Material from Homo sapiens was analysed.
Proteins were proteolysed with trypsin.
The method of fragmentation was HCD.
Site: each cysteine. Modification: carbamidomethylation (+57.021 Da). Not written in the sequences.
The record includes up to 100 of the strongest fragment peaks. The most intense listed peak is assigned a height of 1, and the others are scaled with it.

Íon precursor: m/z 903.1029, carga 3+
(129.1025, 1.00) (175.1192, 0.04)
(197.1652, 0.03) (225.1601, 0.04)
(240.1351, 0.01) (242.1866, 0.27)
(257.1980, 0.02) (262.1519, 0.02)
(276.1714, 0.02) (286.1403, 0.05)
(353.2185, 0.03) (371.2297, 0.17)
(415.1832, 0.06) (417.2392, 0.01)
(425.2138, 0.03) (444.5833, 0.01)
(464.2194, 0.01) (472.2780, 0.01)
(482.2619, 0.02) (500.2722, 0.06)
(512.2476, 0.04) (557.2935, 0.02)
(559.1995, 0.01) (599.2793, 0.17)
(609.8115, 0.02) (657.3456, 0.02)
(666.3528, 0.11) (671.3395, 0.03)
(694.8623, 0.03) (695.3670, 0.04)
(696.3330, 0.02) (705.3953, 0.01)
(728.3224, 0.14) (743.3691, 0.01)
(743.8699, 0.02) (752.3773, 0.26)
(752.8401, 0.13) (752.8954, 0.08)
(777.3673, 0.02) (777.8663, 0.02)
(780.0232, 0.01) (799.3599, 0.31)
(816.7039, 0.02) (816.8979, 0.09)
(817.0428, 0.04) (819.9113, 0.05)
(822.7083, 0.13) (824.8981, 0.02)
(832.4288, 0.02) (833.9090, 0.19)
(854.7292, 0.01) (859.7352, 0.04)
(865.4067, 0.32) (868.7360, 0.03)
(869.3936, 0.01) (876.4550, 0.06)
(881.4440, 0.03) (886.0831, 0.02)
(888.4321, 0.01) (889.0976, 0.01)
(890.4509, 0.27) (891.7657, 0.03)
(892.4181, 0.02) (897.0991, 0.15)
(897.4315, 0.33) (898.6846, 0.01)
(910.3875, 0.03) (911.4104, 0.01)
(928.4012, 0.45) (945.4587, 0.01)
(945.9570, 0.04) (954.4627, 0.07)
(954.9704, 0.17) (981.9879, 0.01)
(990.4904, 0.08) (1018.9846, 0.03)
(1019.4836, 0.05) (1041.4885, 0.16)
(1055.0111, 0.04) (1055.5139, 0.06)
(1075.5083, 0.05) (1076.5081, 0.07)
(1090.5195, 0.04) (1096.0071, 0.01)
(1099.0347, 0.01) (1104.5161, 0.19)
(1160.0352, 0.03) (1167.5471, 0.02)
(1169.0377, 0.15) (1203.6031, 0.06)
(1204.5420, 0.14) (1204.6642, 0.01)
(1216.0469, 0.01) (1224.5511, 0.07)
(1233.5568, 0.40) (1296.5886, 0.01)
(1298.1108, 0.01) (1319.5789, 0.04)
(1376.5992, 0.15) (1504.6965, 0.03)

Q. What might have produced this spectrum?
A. LKEEGNEQFKKGDYIEAESSYSR 0.99

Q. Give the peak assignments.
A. {"928.40": "y8", "1233.56": "y21^2+", "897.43": "parent-NH3^3+", "865.41": "y22^3+", "799.36": "y7", "242.19": "b2", "890.45": "b15^2+", "752.38": "b13^2+", "833.91": "b14^2+", "1104.52": "y19^2+", "599.28": "y5", "954.97": "b16^2+", "371.23": "b3", "1041.49": "y9", "1169.04": "y20^2+", "1376.60": "y12", "897.10": "parent-H2O^3+", "1204.54": "y10", "728.32": "y6", "822.71": "y21^3+", "666.35": "b11^2+", "816.90": "y14^2+", "990.49": "b17^2+", "1224.55": "y21-H2O^2+", "954.46": "y16^2+", "1076.51": "b9 13C", "1055.51": "b18^2+ 13C", "500.27": "b4", "1203.60": "b10", "1019.48": "y17^2+ 13C", "1075.51": "b9", "1055.01": "b18^2+", "175.12": "y1", "695.37": "b12^2+ 13C", "1319.58": "y11", "225.16": "b2-NH3", "512.25": "y4", "353.22": "b3-H2O", "910.39": "y8-H2O", "1504.70": "y13", "1160.04": "y20-H2O^2+", "425.21": "y3", "671.34": "b6", "1018.98": "y17^2+", "694.86": "b12^2+", "881.44": "b15-H2O^2+", "276.17": "internal FK", "743.87": "b13-NH3^2+", "824.90": "b14-H2O^2+", "262.15": "y2", "257.20": "internal KK", "657.35": "b11-H2O^2+", "482.26": "b4-H2O", "557.29": "b5", "472.28": "a4", "945.46": "y16-H2O^2+", "911.41": "b8-NH3", "1096.01": "y19-NH3^2+", "743.37": "b13-H2O^2+"}